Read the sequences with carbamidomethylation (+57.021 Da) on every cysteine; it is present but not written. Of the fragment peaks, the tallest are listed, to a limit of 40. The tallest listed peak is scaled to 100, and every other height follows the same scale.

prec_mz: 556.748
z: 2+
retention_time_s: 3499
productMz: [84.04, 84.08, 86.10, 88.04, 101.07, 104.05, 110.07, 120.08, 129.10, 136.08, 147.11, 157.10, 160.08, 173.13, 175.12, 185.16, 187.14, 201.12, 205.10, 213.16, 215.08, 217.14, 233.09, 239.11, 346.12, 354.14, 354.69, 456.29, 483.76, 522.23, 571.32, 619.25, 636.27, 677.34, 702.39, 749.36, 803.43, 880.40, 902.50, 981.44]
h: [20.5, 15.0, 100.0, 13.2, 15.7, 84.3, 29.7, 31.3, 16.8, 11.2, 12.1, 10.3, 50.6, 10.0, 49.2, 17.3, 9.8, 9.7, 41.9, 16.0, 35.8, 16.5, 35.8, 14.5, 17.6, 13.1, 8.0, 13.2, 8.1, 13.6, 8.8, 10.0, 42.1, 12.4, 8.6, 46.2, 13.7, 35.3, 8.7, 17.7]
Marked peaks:
86.10	imm(L/I)
88.04	imm(D)
104.05	imm(M)
175.12	y1
205.10	a2
215.08	b2-H2O
233.09	b2
346.12	b3-H2O
522.23	y4
619.25	y5-NH3
636.27	y5
749.36	y6
880.40	y7
981.44	y8
Peptide call: MTMLNTMDR (0.99)
Mods: none
Formula: C43H77N13O15S3
Theoretical neutral mass: 1111.4824 Da
Explained intensity: 57%
Bonds covered: 6 of 8
From protein: 2-oxoisovalerate dehydrogenase subunit alpha (BCKDHA, A0A671XLX9)
Location: 110-118
Organism: Sparus aurata
Order not fixed by the main ion series: T6-D8

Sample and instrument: Biological source: Sparus aurata. Protease used: trypsin. For these measurements the instrument was Q Exactive.